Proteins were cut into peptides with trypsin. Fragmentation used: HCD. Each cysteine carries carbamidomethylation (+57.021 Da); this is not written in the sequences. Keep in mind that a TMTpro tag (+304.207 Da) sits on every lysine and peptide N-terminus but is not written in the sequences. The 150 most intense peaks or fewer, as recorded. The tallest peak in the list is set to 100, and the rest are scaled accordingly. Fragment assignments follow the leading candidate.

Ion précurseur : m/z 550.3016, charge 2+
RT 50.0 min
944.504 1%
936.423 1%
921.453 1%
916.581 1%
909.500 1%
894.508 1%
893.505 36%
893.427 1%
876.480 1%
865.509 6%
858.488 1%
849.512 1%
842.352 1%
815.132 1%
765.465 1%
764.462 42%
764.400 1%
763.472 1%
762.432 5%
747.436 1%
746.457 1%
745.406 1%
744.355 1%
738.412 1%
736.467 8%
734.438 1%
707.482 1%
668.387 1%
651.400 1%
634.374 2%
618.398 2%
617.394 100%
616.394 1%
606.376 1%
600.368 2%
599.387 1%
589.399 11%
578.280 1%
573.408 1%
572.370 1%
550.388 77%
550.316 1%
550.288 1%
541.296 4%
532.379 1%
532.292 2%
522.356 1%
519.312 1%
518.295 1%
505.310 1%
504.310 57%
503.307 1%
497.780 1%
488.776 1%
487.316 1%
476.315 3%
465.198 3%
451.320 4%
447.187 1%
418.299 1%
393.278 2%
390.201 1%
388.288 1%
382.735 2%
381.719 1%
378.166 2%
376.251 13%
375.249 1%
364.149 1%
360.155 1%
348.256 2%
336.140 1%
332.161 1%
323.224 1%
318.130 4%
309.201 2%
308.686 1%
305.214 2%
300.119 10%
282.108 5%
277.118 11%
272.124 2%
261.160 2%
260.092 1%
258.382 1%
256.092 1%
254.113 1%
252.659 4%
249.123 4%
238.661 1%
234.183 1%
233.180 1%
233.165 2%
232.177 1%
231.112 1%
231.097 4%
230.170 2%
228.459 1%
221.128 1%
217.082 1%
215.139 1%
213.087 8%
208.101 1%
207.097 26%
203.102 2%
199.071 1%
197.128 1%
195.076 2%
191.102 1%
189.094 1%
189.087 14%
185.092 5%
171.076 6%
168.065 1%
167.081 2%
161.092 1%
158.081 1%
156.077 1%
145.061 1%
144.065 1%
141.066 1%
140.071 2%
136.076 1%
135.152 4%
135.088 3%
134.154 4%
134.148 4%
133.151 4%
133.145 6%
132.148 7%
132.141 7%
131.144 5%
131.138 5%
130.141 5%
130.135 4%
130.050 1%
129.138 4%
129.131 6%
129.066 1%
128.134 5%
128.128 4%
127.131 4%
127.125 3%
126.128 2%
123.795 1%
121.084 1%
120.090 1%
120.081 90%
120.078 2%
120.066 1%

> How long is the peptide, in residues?
Number of residues: 7.

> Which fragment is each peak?
207.097 = y2; 336.140 = y3; 376.251 = b1; 504.310 = b2; 617.394 = b3; 764.462 = b4; 893.505 = b5; 189.087 = y2-H2O; 318.130 = y3-H2O; 465.198 = y4-H2O; 578.280 = y5-H2O; 599.387 = b3-H2O; 600.368 = b3-NH3; 746.457 = b4-H2O; 747.436 = b4-NH3; 876.480 = b5-NH3; 348.256 = a1; 476.315 = a2; 589.399 = a3; 736.467 = a4; 865.509 = a5; 541.296 = precursor-H2O^2+; 203.102 = internal-ET-CO; 213.087 = internal-ET-H2O; 231.097 = internal-ET; 233.165 = internal-LF-CO; 249.123 = internal-FE-CO; 261.160 = internal-LF; 277.118 = internal-FE; 360.155 = internal-FET-H2O; 378.166 = internal-FET; 390.201 = internal-LFE; 120.081 = imm. F; 305.214 = intact tag; 126.128 = reporter ion; 127.125 = reporter ion; 127.131 = reporter ion; 128.128 = reporter ion; 128.134 = reporter ion; 129.131 = reporter ion; 129.138 = reporter ion; 130.135 = reporter ion; 130.141 = reporter ion; 131.138 = reporter ion; 131.144 = reporter ion; 132.141 = reporter ion; 132.148 = reporter ion; 133.145 = reporter ion; 133.151 = reporter ion; 134.148 = reporter ion; 134.154 = reporter ion; 135.152 = reporter ion; 121.084 = imm. F isotope; 208.101 = y2 isotope; 505.310 = b2 isotope; 618.398 = b3 isotope; 765.465 = b4 isotope; 894.508 = b5 isotope

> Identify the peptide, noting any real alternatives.
AQLFETS (95%)

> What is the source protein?
Ras-related protein Rab-24 (Rab24, P35290), residues 148 to 154.

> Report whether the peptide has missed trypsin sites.
No site was missed.

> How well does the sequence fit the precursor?
Compared with the calculated m/z (550.3014), the error amounts to +0.4 ppm.

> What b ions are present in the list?
b1, b2, b3, b4 and b5.